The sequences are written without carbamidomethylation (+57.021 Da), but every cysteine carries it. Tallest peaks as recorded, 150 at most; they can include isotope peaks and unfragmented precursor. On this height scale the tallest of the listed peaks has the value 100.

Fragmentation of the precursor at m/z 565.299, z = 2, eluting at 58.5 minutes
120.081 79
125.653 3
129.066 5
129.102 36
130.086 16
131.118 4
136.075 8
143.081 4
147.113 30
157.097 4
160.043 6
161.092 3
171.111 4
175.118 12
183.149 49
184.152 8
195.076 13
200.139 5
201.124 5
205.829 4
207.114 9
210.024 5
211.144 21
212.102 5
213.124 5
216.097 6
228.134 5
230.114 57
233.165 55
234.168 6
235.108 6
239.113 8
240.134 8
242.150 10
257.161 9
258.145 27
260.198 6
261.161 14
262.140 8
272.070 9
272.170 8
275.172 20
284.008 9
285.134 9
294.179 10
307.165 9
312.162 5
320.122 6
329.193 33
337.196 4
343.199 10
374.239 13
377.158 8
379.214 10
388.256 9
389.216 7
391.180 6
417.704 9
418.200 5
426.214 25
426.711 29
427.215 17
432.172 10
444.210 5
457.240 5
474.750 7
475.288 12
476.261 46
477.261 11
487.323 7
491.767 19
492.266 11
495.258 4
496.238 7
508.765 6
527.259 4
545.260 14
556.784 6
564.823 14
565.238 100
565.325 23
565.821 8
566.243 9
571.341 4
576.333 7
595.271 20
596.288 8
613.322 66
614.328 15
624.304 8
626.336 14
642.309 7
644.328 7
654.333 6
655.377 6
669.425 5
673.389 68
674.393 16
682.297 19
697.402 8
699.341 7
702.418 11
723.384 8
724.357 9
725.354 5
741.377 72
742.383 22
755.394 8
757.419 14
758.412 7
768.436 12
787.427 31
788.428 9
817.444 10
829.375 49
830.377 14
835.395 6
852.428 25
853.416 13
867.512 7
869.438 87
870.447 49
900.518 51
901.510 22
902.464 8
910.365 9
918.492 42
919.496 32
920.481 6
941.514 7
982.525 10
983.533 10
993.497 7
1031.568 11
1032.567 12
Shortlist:
1) FLQQHFGPR - almost certain, 99%
PTMs: none; Molecular formula: C53H76N16O12; Calculated mass: 1128.5829 Da; Bonds covered: 8 of 8; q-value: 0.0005; Protein match: Prenylcysteine oxidase 1-like (PCYOX1L, Q8NBM8); Species: Homo sapiens; Neutral mass: 1128.583 Da; Cleavage: one end was not made by the enzyme; Residues the ladder does not order: none
Fragment assignments: 120.081: immonium F, 175.118: y1, 233.165: a2, 234.168: a2 M+1, 261.161: b2, 272.170: y2, 307.165: y5²⁺, 312.162: y3-NH3, 329.193: y3, 389.216: b3, 426.711: y7-NH3²⁺, 427.215: y7-NH3²⁺ M+1, 476.261: y4, 477.261: y4 M+1, 491.767: y8²⁺, 492.266: y8²⁺ M+1, 556.784: precursor-NH3²⁺, 596.288: y5-NH3, 613.322: y5, 614.328: y5 M+1, 654.333: b5, 724.357: y6-NH3, 725.354: y6-NH3 M+1, 741.377: y6, 742.383: y6 M+1, 869.438: y7, 870.447: y7 M+1, 982.525: y8, 983.533: y8 M+1

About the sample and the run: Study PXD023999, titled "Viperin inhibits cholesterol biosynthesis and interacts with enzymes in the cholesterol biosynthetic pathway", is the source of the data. Taxon: Homo sapiens. Sample details: strain: HEK293T; material: cells; genotype: 3x-FLAG-viperin overexpression; treatment: anti-FLAG pull-down; extract: anti-FLAG immunoprecipitation. Cleaved with trypsin. Instrument = Orbitrap Fusion; fragmentation = HCD.